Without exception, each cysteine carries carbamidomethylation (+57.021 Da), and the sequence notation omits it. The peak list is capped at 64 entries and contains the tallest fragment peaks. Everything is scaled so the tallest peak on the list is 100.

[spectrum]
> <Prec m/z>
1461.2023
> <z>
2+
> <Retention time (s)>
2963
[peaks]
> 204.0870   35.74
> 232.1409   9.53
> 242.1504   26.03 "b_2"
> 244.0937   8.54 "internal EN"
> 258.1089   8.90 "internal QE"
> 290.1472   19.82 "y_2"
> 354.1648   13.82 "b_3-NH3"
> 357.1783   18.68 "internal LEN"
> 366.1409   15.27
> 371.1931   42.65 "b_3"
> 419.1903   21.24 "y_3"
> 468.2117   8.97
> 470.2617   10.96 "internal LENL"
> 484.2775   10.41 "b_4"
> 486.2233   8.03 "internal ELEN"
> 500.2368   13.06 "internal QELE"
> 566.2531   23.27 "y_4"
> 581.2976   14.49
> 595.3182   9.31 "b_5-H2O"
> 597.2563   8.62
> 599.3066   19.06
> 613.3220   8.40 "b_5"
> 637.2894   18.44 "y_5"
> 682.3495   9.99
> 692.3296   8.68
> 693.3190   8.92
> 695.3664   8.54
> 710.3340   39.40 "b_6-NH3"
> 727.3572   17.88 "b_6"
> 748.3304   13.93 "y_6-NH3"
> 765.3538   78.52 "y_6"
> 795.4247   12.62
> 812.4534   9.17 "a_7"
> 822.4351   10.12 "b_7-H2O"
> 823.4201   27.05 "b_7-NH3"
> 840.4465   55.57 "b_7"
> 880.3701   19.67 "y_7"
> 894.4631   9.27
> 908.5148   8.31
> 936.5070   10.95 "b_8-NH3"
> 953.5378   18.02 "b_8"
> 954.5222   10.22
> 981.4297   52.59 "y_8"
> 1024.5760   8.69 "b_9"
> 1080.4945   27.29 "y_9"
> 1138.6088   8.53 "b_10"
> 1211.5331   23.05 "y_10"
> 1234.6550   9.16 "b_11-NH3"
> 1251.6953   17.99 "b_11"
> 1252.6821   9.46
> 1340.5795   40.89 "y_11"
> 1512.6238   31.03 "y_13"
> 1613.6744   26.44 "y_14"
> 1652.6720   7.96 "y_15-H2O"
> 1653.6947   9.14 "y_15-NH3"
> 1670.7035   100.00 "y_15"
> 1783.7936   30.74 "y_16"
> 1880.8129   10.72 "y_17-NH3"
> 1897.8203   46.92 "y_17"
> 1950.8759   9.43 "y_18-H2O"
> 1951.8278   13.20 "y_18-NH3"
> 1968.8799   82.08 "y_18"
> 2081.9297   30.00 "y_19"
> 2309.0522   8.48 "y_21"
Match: LQELENLIANLGTGDEMVTDQAFEDR - firm
Error: +4.8 ppm | Stretches of unproven order: L1-Q2, G14-D15, D25-R26

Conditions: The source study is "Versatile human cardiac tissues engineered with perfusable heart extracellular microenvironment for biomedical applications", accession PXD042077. The sample was sourced from Sus scrofa domesticus. Recorded for this sample: material: decellularized heart extracellular matrix hydrogel. Proteins were proteolysed with trypsin. Instrument: Q Exactive HF; fragmentation: HCD.